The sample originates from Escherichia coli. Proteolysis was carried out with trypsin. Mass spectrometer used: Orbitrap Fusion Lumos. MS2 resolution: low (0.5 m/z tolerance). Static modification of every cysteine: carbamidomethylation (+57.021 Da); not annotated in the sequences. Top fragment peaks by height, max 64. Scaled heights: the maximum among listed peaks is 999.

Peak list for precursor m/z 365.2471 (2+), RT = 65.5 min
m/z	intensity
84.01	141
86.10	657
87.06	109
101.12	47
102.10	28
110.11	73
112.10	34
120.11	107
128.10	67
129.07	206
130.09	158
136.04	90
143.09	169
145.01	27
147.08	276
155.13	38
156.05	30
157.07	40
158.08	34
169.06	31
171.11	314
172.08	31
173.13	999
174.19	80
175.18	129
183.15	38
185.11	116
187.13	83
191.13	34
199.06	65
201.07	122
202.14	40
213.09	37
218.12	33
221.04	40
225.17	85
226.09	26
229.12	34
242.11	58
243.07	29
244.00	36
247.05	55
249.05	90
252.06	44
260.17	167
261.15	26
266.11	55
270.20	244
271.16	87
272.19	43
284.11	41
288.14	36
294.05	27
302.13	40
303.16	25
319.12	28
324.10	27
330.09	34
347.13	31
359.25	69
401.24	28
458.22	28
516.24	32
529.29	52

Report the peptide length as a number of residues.
It contains 7 residues.

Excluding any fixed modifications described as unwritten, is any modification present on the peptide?
Negative.

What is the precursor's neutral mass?
Result 728.480 Da; calc: (m/z − 1.00728) × 2.

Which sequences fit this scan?
SLAVVIK (0.99)

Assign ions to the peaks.
Imm-L/I = 86.10, y1-18 = 129.07, y1 = 147.08, a2 = 173.13, b2-18 = 183.15, b2 = 201.07, y2 = 260.17, y3 = 359.25, y4 = 458.22, y5 = 529.29

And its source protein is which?
PEP-dependent dihydroxyacetone kinase, phosphoryl donor subunit DhaM (dhaM, P37349), residues 157 to 163.

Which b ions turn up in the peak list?
b2.

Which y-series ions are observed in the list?
y1, y2, y3, y4 and y5.

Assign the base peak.
The peak at m/z 173.13 belongs to a2, i.e. the first 2 residues (SL), charge 1+, minus CO.